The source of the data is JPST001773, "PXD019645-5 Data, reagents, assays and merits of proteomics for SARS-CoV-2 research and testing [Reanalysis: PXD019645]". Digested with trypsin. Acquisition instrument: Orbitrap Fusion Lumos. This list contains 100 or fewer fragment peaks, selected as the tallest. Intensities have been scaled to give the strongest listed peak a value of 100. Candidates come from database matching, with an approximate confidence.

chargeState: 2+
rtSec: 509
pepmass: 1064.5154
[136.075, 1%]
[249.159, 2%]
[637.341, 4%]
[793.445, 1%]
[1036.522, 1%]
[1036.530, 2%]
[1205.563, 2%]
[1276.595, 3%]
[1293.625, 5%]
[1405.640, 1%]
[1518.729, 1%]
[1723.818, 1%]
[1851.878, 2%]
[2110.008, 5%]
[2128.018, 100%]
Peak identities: y7 (637.341), y8 +R (793.445), y11 +GGE (1036.530), y14 +AGE (1293.625), y18 (1723.818), y19 +Q (1851.878), y13-NH3 (1205.563), y14-NH3 (1276.595), y15-NH3 (1405.640), y16-NH3 (1518.729), a2 (249.159), precursor (2128.018), imm(Y) (136.075)
Likeliest peptide: YLQGMLEAGEGGERPGPGGPR
Posterior probability: 90%
Mods: none; Formula: C90H142N28O30S; Cleavages seen: 6 of 20; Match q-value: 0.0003; Measured neutral mass: 2127.016 Da; Order not shown by the fragments: Y1-L2, G4-E7, A8-E10, G11-E13, P15-R21